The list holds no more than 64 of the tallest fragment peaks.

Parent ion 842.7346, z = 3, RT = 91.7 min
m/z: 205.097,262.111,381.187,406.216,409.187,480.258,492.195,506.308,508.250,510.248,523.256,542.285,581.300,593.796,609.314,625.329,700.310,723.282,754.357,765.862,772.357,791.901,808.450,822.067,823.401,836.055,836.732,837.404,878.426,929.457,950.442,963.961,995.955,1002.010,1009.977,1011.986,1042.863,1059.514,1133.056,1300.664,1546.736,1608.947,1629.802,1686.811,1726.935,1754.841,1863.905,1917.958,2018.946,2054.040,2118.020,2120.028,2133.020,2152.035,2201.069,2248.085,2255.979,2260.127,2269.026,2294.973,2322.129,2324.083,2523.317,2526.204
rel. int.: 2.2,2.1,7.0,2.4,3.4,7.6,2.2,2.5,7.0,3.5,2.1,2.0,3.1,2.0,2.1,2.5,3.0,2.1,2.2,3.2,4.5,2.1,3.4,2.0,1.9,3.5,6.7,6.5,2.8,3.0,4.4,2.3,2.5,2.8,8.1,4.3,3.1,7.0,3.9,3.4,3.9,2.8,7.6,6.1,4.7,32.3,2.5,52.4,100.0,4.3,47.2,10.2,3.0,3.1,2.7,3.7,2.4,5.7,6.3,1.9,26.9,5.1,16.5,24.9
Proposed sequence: GFGFVTYATVEEVDAAM(ox)NARPHK [fairly high]
Mods: oxidation on M17
Formula: C112H168N30O35S
Monoisotopic mass: 2525.2009 Da
Precursor error: -7.5 ppm
Explained intensity: 57%
Fragment ions:
205.10	b2
409.19	b4
480.26	a5
508.25	b5
609.31	b6
754.36	b7-H2O
772.36	b7
791.90	y14++
836.73	precursor-H2O+++
950.44	y17-H2O++
1009.98	y18++
1059.51	y19++
1133.06	y20++
1754.84	y16
2018.95	y18
2118.02	y19
2248.09	y20-NH3
2322.13	y21
2526.20	precursor

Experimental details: Sample: Homo sapiens. Conditions of this sample: material: esophageal biopsy. The proteins were cleaved with trypsin. The instrument in this experiment was timsTOF Pro 2.